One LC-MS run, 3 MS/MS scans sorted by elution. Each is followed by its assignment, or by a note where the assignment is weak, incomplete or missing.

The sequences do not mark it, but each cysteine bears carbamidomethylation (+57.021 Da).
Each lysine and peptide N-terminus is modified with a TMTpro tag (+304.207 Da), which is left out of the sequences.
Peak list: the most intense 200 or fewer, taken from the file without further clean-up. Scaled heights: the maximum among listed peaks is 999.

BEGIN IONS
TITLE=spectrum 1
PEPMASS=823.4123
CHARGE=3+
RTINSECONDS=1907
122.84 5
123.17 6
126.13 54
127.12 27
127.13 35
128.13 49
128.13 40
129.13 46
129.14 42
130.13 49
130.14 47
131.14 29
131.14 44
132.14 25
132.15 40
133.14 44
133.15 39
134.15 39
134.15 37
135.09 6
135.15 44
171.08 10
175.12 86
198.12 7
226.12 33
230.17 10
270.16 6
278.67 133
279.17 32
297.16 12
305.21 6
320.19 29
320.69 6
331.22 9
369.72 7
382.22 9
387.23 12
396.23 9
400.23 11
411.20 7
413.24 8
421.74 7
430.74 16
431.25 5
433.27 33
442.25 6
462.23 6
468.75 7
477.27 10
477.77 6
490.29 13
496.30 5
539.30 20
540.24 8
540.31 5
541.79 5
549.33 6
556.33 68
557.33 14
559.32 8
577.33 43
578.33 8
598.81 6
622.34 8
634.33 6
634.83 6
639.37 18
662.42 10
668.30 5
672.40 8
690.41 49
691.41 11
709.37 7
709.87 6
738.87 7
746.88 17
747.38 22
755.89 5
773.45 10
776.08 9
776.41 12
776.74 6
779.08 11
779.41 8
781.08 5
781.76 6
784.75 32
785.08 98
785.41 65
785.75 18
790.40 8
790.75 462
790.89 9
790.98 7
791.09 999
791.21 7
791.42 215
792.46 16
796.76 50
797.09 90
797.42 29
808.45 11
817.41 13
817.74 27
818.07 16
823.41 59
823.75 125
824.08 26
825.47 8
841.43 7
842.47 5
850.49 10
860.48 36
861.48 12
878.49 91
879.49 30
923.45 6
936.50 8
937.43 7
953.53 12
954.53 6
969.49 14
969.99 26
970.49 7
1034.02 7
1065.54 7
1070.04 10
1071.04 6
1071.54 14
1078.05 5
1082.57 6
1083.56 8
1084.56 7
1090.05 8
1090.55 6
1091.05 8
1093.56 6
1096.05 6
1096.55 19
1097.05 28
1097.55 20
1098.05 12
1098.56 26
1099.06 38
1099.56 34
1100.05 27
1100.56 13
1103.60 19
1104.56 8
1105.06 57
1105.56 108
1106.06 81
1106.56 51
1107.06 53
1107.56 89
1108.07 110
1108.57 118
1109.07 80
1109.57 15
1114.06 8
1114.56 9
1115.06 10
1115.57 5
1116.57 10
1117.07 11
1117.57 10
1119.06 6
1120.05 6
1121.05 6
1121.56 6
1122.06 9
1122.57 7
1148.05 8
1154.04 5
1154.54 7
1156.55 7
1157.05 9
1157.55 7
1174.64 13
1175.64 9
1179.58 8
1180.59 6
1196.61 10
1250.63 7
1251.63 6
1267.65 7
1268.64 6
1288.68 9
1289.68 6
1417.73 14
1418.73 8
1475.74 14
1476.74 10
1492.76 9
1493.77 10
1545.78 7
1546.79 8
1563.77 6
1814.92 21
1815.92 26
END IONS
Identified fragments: 175.12 y1 +R, 331.22 y2 +R, 556.33 y4 +PQ, 278.67 y4^2+, 923.45 y7 +SVT[Phospho], 462.23 y7^2+, 433.27 b1 +Q, 490.29 b2 +G, 577.33 b3 +S, 690.41 b4 +I, 878.49 b6 +TS, 1103.60 b8 +PQ, 1174.64 b9 +A, 1288.68 b10 +N, 1417.73 b11 +E, 1545.78 b12 +Q, 442.25 y3-NH3, 539.30 y4-NH3, 270.16 y4-NH3^2+, 639.37 y5-H3PO4, 320.19 y5-H3PO4^2+, 369.72 y6-H3PO4^2+, 825.47 y7-H3PO4, 413.24 y7-H3PO4^2+, 953.53 y8-H3PO4, 477.27 y8-H3PO4^2+, 1082.57 y9-H3PO4, 541.79 y9-H3PO4^2+, 1196.61 y10-H3PO4, 598.81 y10-H3PO4^2+, 1267.65 y11-H3PO4, 634.33 y11-H3PO4^2+, 1492.76 y13-H3PO4, 746.88 y13-H3PO4^2+, 790.40 y14-H3PO4^2+, 969.49 y18-H3PO4^2+, 559.32 b3-H2O, 672.40 b4-H2O, 773.45 b5-H2O, 860.48 b6-H2O, 1814.92 b15-H3PO4, 1098.56 b18-H3PO4^2+, 549.33 a3, 662.42 a4, 850.49 a6, 790.75 precursor-H3PO4^3+, 817.41 precursor-H2O^3+, 817.74 precursor-NH3^3+, 823.41 precursor^3+, 198.12 internal-PQ-CO, 226.12 internal-PQ, 297.16 internal-PQA, 382.22 internal-PQR, 411.20 internal-PQAN, 540.24 internal-PQANE, 668.30 internal-PQANEQ, 305.21 cleaved tag, 126.13 tag reporter, 127.12 tag reporter, 127.13 tag reporter, 128.13 tag reporter, 128.13 tag reporter, 129.13 tag reporter, 129.14 tag reporter, 130.13 tag reporter, 130.14 tag reporter, 131.14 tag reporter, 131.14 tag reporter, 132.14 tag reporter, 132.15 tag reporter, 133.14 tag reporter, 133.15 tag reporter, 134.15 tag reporter, 134.15 tag reporter, 135.15 tag reporter, 279.17 y4^2+ iso1, 320.69 y5-H3PO4^2+ iso1, 477.77 y8-H3PO4^2+ iso1, 540.31 y4-NH3 iso1, 557.33 y4 iso1, 578.33 b3 iso1, 634.83 y11-H3PO4^2+ iso1, 691.41 b4 iso1, 747.38 y13-H3PO4^2+ iso1, 791.09 precursor-H3PO4^3+ iso1, 791.42 precursor-H3PO4^3+ iso2, 818.07 precursor-NH3^3+ iso1, 823.75 precursor^3+ iso1, 824.08 precursor^3+ iso2, 861.48 b6-H2O iso1, 879.49 b6 iso1, 954.53 y8-H3PO4 iso1, 969.99 y18-H3PO4^2+ iso1, 970.49 y18-H3PO4^2+ iso2, 1099.06 b18-H3PO4^2+ iso1, 1099.56 b18-H3PO4^2+ iso2, 1100.05 b18-H3PO4^2+ iso3, 1175.64 b9 iso1, 1289.68 b10 iso1, 1418.73 b11 iso1, 1493.77 y13-H3PO4 iso1, 1546.79 b12 iso1, 1815.92 b15-H3PO4 iso1
Suggested sequence: QGSITSPQANEQSVT[Phospho]PQRR
Est. probability: 98%
Runners-up: nothing close

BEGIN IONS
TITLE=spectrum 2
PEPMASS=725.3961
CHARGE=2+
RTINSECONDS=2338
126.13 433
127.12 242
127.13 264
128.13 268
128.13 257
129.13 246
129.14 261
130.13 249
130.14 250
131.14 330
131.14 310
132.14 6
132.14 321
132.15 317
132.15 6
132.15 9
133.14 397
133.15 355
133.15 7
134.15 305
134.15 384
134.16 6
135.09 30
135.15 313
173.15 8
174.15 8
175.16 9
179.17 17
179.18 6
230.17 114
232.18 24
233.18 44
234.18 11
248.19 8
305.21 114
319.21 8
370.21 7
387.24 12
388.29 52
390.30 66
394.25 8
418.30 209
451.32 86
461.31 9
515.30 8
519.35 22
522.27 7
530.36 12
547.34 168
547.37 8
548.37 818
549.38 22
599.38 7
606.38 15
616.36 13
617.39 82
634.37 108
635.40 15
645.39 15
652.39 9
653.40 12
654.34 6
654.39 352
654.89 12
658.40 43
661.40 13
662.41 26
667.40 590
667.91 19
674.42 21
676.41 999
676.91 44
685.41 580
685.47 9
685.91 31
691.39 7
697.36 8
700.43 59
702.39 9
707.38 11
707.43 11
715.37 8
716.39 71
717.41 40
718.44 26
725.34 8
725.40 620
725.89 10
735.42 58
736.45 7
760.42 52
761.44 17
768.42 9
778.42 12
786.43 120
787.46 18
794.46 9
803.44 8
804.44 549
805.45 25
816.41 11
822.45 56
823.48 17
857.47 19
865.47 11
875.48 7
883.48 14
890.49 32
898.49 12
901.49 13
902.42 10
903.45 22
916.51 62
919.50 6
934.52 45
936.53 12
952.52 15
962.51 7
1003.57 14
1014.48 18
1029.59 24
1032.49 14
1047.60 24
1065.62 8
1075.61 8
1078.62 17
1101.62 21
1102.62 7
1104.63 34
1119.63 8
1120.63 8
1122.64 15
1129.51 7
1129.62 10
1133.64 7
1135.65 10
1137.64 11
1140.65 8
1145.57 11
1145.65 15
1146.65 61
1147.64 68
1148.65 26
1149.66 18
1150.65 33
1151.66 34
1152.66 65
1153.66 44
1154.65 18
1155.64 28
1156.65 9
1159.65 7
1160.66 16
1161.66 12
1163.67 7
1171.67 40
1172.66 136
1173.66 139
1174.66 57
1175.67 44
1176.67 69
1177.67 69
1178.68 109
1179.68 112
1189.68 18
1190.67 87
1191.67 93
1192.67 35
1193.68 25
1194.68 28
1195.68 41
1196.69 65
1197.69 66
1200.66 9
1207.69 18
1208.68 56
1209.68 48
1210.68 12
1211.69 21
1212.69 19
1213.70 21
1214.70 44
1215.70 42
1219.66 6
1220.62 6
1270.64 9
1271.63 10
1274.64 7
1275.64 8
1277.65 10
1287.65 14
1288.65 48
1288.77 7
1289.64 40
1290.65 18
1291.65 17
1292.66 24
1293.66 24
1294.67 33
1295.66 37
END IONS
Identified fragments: 451.32 y1 +K, 548.37 y2 +P, 715.37 y3 +S[Phospho], 816.41 y4 +T, 903.45 y5 +S, 1032.49 y6 +E, 418.30 b1 +L, 547.34 b2 +E, 634.37 b3 +S, 735.42 b4 +T, 902.42 b5 +S[Phospho], 530.36 y2-H2O, 617.39 y3-H3PO4, 697.36 y3-H2O, 718.44 y4-H3PO4, 934.52 y6-H3PO4, 1014.48 y6-H2O, 616.36 b3-H2O, 717.41 b4-H2O, 804.44 b5-H3PO4, 901.49 b6-H3PO4, 390.30 a1, 519.35 a2, 606.38 a3, 707.43 a4, 676.41 precursor-H3PO4^2+, 716.39 precursor-H2O^2+, 725.40 precursor^2+, 305.21 cleaved tag, 126.13 tag reporter, 127.12 tag reporter, 127.13 tag reporter, 128.13 tag reporter, 128.13 tag reporter, 129.13 tag reporter, 129.14 tag reporter, 130.13 tag reporter, 130.14 tag reporter, 131.14 tag reporter, 131.14 tag reporter, 132.14 tag reporter, 132.14 tag reporter, 132.15 tag reporter, 132.15 tag reporter, 132.15 tag reporter, 133.14 tag reporter, 133.15 tag reporter, 133.15 tag reporter, 134.15 tag reporter, 134.15 tag reporter, 134.16 tag reporter, 135.15 tag reporter, 549.38 y2 iso1, 676.91 precursor-H3PO4^2+ iso1, 725.89 precursor^2+ iso1, 805.45 b5-H3PO4 iso1
Suggested sequence: LESTS[Phospho]PK
Est. probability: 75%
Runners-up: IESTS[Phospho]PK [20%]
The I/L forms fit the peaks equally well.

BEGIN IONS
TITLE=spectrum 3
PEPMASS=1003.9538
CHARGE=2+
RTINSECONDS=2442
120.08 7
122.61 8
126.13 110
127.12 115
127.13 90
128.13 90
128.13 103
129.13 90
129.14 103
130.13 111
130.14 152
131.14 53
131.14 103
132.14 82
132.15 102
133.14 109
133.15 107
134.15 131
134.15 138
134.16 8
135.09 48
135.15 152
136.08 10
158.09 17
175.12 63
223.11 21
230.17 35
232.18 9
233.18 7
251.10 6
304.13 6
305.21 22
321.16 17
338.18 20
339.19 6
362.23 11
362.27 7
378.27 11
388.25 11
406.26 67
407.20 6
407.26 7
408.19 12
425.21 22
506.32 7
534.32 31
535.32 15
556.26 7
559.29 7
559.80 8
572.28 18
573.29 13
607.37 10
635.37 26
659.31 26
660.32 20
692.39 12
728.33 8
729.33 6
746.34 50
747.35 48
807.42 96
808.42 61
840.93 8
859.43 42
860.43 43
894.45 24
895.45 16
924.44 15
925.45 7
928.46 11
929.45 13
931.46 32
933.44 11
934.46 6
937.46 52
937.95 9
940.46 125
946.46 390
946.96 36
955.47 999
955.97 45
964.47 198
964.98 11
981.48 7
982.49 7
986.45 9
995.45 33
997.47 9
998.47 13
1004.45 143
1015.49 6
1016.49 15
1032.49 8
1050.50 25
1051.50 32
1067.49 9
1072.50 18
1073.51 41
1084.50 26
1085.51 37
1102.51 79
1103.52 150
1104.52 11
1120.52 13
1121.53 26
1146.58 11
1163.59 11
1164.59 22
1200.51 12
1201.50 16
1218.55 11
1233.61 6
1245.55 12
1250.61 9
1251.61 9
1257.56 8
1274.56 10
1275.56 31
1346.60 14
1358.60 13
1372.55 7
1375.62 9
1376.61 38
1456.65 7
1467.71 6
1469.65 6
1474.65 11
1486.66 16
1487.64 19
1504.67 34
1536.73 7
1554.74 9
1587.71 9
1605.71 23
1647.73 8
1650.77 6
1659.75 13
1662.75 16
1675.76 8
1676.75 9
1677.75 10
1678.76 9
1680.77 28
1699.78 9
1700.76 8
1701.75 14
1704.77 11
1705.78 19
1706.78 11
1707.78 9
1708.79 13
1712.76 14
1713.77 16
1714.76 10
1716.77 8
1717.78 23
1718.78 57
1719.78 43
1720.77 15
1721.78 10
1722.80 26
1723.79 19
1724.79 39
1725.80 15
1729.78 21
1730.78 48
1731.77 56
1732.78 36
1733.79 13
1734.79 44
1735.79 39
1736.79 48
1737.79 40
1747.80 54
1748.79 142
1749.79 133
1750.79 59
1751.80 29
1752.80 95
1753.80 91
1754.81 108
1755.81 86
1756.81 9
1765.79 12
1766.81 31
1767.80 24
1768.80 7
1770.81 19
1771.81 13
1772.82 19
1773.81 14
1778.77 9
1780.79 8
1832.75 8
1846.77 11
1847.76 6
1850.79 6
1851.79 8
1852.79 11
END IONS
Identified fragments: 175.12 y1 +R, 338.18 y2 +Y, 425.21 y3 +S, 572.28 y4 +F, 659.31 y5 +S, 746.34 y6 +S, 859.43 y7 +I, 1372.55 y12, 406.26 b1 +T, 534.32 b2 +Q, 635.37 b3 +T, 692.39 b4 +G, 807.42 b5 +D, 894.45 b6 +S, 981.48 b7 +S, 158.09 y1-NH3, 321.16 y2-NH3, 407.20 y3-H2O, 408.19 y3-NH3, 728.33 y6-H2O, 928.46 y8-H3PO4, 1015.49 y9-H3PO4, 1102.51 y10-H3PO4, 1274.56 y12-H3PO4, 1375.62 y13-H3PO4, 1050.50 b8-H3PO4, 1163.59 b9-H3PO4, 1250.61 b10-H3PO4, 378.27 a1, 506.32 a2, 607.37 a3, 995.45 precursor-NH3^2+, 120.08 Imm-F, 136.08 Imm-Y, 305.21 cleaved tag, 126.13 tag reporter, 127.12 tag reporter, 127.13 tag reporter, 128.13 tag reporter, 128.13 tag reporter, 129.13 tag reporter, 129.14 tag reporter, 130.13 tag reporter, 130.14 tag reporter, 131.14 tag reporter, 131.14 tag reporter, 132.14 tag reporter, 132.15 tag reporter, 133.14 tag reporter, 133.15 tag reporter, 134.15 tag reporter, 134.15 tag reporter, 134.16 tag reporter, 135.15 tag reporter, 339.19 y2 iso1, 407.26 b1 iso1, 535.32 b2 iso1, 573.29 y4 iso1, 660.32 y5 iso1, 729.33 y6-H2O iso1, 747.35 y6 iso1, 808.42 b5 iso1, 860.43 y7 iso1, 895.45 b6 iso1, 982.49 b7 iso1, 1051.50 b8-H3PO4 iso1, 1251.61 b10-H3PO4 iso1
Suggested sequence: TQTGDSSS[Phospho]ISSFSYR
Est. probability: 55%
Runners-up: TQTGDSS[Phospho]SISSFSYR [40%]
The site of the modification is ambiguous.

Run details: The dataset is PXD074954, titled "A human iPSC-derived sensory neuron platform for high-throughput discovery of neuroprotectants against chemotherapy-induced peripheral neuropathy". Material from Homo sapiens was analysed. SDS lysis, reduction/alkylation, methanol/chloroform precipitation, Lys-C/trypsin digestion, Fe-NTA phosphopeptide enrichment, TMTpro 18plex labelling, high-pH reversed-phase fractionation into 24 fractions, LC-MS/MS on Orbitrap Ascend. The sample: run type: fraction series; extract: Fe-NTA phosphopeptide enrichment; fraction: 23. Proteins were digested with trypsin. Data were collected with HCD fragmentation on Orbitrap Ascend.